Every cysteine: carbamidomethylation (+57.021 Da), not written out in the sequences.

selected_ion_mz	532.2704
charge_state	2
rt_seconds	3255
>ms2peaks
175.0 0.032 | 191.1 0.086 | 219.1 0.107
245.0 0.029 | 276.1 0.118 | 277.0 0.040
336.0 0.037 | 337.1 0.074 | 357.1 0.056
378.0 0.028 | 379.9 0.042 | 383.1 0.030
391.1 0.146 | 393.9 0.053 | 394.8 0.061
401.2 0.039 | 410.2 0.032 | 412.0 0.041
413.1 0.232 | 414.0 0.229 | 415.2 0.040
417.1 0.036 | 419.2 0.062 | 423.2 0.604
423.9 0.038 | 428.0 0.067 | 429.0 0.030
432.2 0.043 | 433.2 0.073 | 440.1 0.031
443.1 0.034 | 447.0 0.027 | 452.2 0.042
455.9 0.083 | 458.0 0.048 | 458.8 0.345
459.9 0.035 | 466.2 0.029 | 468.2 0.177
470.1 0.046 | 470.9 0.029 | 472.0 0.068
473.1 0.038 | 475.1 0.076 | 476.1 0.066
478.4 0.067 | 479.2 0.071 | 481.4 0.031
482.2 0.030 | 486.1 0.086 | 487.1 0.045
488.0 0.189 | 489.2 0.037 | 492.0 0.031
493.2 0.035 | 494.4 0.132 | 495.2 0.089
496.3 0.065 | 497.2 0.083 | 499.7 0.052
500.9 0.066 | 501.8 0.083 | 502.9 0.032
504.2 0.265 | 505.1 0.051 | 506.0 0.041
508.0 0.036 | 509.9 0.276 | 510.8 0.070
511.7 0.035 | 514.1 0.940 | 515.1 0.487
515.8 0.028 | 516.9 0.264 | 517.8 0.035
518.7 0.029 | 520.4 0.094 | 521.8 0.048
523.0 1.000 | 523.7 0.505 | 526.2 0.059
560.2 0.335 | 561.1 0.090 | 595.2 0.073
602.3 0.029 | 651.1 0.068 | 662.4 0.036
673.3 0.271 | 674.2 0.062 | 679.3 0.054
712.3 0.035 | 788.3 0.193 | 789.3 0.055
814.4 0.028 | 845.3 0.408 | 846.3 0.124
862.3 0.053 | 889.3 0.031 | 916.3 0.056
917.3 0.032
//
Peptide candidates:
* FAGDLFHTR [firm, 99%]
Monoisotopic mass: 1062.5247 Da
Mass error: +1.5 ppm
Explained intensity: 42%
Bond coverage: 6 of 8
Source protein: Serine--tRNA ligase (serS, P0A8L3)
Protein positions: 213-221
Protein's organism: Escherichia coli
Neutral mass: 1062.526 Da
Assignments: 523.0 precursor-18(2+); 423.2 y7(2+); 845.3 y7; 458.8 y8(2+); 560.2 y4; 673.3 y5; 504.2 b5; 413.1 y3; 788.3 b7 or y6; 391.1 b4; 846.3 y7 M+1; 276.1 y2 or b3; 219.1 b2; 561.1 y4 M+1; 486.1 b5-18; 191.1 a2; 674.2 y5 M+1; 916.3 y8; 505.1 b5 M+1; 175.0 y1; 917.3 y8 M+1; 889.3 b8

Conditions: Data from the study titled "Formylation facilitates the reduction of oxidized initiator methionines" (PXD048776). Source species: Escherichia coli. Sample conditions: method: C18 nanoLC, Orbitrap Fusion Lumos, positive mode, DDA CID. The sample was digested using trypsin. How were the ions fragmented? By CID. The fragment scans are low resolution (about ±0.5 m/z).